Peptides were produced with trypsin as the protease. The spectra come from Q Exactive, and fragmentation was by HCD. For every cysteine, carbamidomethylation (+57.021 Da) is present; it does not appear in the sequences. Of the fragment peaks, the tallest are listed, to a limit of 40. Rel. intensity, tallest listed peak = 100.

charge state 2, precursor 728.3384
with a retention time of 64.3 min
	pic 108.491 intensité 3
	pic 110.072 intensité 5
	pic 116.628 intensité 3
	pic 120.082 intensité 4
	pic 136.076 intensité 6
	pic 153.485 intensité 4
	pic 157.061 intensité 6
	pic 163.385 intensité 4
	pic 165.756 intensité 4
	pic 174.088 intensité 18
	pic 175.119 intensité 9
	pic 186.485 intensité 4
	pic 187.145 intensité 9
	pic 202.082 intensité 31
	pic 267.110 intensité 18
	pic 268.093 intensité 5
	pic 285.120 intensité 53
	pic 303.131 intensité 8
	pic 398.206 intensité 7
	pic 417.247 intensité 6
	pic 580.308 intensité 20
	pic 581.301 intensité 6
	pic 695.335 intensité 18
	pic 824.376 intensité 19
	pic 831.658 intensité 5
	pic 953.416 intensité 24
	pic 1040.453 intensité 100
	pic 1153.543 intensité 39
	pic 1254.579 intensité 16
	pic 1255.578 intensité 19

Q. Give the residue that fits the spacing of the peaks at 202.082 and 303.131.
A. Subtraction gives 101.049, which matches the residue mass of threonine (T) (101.048).

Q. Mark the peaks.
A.
136.076 → Y immonium
174.088 → a2
175.119 → y1
202.082 → b2
285.120 → b3-H2O
303.131 → b3
398.206 → b4-H2O
417.247 → y3
580.308 → y4
695.335 → y5
824.376 → y6
953.416 → y7
1040.453 → y8
1153.543 → y9
1254.579 → y10
1255.578 → y10 13C

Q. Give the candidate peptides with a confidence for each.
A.
1. NSTLSEEDYIER, probability 99%

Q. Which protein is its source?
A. BCL2/adenovirus E1B 19 kDa protein-interacting protein 3 (Bnip3, O55003), residues 84 to 95.

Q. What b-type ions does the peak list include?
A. b2 and b3.

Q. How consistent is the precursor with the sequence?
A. Error in ppm: +6.7 (calculated m/z 728.3335).

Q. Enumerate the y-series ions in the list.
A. y1, y3, y4, y5, y6, y7, y8, y9 and y10.